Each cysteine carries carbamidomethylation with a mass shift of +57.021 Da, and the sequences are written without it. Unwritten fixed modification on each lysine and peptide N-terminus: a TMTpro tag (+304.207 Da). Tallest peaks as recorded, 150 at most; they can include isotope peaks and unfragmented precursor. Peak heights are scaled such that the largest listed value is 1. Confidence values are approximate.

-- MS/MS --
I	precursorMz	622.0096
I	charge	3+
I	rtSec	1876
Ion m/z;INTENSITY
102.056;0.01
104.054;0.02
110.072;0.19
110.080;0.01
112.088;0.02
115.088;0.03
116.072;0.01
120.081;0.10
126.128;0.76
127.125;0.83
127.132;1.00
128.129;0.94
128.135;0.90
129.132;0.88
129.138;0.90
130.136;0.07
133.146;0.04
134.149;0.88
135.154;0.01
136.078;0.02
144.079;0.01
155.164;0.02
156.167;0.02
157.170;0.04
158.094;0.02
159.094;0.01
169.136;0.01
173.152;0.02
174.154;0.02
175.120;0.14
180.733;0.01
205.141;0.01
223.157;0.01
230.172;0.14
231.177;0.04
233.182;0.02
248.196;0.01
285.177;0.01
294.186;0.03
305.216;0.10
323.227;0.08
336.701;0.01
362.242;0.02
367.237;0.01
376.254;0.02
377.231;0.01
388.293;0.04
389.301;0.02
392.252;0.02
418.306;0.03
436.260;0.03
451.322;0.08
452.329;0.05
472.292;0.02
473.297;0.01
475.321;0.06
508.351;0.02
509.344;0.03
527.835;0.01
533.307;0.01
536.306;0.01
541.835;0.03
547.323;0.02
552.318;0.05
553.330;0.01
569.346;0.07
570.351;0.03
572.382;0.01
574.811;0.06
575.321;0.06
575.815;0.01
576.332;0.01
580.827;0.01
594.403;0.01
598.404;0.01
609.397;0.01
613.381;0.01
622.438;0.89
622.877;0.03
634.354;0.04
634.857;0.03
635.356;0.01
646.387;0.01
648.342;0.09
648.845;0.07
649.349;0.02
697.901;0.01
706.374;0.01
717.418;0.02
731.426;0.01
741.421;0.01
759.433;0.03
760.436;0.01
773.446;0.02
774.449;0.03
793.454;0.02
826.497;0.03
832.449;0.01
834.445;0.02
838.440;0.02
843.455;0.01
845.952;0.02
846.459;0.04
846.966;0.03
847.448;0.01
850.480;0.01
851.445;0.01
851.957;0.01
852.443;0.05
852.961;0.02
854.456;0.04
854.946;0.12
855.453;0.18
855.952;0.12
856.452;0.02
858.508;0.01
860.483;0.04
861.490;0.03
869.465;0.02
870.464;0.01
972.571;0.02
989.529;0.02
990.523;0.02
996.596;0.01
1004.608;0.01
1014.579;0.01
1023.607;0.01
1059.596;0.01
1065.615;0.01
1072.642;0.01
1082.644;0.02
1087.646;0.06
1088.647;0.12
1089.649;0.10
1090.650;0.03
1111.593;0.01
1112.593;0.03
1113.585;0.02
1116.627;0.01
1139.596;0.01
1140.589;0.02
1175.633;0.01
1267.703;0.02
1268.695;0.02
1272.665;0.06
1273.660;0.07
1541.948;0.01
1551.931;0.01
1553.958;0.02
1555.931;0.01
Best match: MRPSVESGFPPVTR (0.99)
PTMs: only the fixed ones; Formula: C76[13C]7H135N21[15N]2O23S; Monoisotopic mass: 1862.9997 Da; Precursor error: +3.9 ppm; Matched intensity: 68%; Observed mass: 1863.007 Da; Order not fixed by the main ion series: S4-V5, P11-T13
Peak identities:
175.120: y1
472.292: y4
569.346: y5
285.177: y5^2
773.446: y7
860.483: y8
989.529: y9
1175.633: y11
1272.665: y12
436.260: b1
574.811: b8^2
648.342: b9^2
158.094: y1-17
552.318: y5-17
843.455: y8-17
706.374: y13-17^2
336.701: b3-17^2
759.433: b4-17
294.186: int(PPV)
102.056: Imm-E
104.054: Imm-M
112.088: Imm-R-17
120.081: Imm-F
305.216: cleaved tag
126.128: tag reporter
127.125: tag reporter
127.132: tag reporter
128.129: tag reporter
128.135: tag reporter
129.132: tag reporter
129.138: tag reporter
130.136: tag reporter
133.146: tag reporter
134.149: tag reporter
135.154: tag reporter
473.297: y4 iso1
570.351: y5 iso1
648.845: b9^2 iso1
649.349: b9^2 iso2
760.436: b4-17 iso1
861.490: y8 iso1
990.523: y9 iso1
1273.660: y12 iso1

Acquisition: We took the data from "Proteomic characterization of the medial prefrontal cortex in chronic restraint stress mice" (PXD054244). Sample source (organism): Mus musculus. Recorded for this sample: material: medial prefrontal cortex. The proteins underwent trypsin digestion. Mass spectrometer: Orbitrap Fusion Lumos.